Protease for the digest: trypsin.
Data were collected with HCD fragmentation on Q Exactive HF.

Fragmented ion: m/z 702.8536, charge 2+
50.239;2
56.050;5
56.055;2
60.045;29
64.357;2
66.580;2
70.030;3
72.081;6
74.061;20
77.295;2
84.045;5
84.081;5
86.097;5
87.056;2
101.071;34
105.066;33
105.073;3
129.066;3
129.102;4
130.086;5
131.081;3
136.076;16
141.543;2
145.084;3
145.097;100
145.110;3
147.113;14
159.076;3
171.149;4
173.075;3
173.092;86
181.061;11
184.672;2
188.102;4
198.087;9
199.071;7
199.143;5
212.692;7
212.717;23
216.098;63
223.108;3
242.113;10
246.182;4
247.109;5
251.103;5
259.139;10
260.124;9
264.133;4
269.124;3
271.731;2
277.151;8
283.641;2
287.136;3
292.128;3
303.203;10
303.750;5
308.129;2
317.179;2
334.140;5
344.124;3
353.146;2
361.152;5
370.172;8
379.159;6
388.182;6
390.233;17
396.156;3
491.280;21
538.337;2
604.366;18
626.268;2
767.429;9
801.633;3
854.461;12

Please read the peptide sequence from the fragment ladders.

Precursor record: m/z 702.8536 | charge 2+ | neutral mass 1403.693 Da.

Reading the y ions from the C-terminus, with water plus a proton (19.018) as the start:
y1 147.113: +128.095 = K
y2 246.182: +99.069 = V
y3 303.203: +57.021 = G
y4 390.233: +87.030 = S
y5 491.280: +101.047 = T
y6 604.366: +113.086 = L/I
y7 767.429: +163.063 = Y
y8 854.461: +87.032 = S
From: last y ion; to: whole peptide (MH+); difference: 550.24 = a gap, not read here

Reading the b ions from the N-terminus, with a proton (1.007) as the start:
b2 173.092: +172.085 = perhaps A + T (order unknown)
b3 260.124: +87.032 = S
b4 388.182: +128.058 = Q

b 388.182 plus y 854.461 differs from the neutral mass plus two protons by 163.06 = Y

Reading, N- to C-terminus: (172.085 Da)SQYSYLTSGVK (unresolved stretches are given as masses). L = Leu or Ile.

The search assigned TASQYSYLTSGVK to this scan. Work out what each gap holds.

TA accounts for the 172.085 gap (calc. 172.085).
Peptide mass: 1403.693 Da (calculated).

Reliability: 99%
Peak annotations: 145.097 (a2) | 173.092 (b2) | 216.098 (internal-SQ) | 101.071 (Q immonium) | 60.045 (S immonium) | 491.280 (y5) | 74.061 (a1) | 604.366 (y6) | 390.233 (y4) | 136.076 (Y immonium) | 147.113 (y1) | 854.461 (y8) | 242.113 (b3-H2O) | 303.203 (y3) | 198.087 (internal-SQ-H2O) | 260.124 (b3) | 767.429 (y7) | 370.172 (b4-H2O) | 72.081 (V immonium) | 388.182 (b4) | 379.159 (internal-SQY) | 86.097 (L/I immonium) | 130.086 (y1-NH3) | 84.045 (Q-NH3 immonium) | 361.152 (internal-SQY-H2O) | 251.103 (internal-YS) | 84.081 (K-NH3 immonium) | 129.102 (y1-H2O) | 264.133 (internal-QY-CO) | 188.102 (internal-SQ-CO) | 246.182 (y2) | 159.076 (internal-AS) | 269.124 (internal-ASQ-H2O) | 292.128 (internal-QY) | 287.136 (internal-ASQ) | 223.108 (internal-YS-CO) | 131.081 (internal-AS-CO)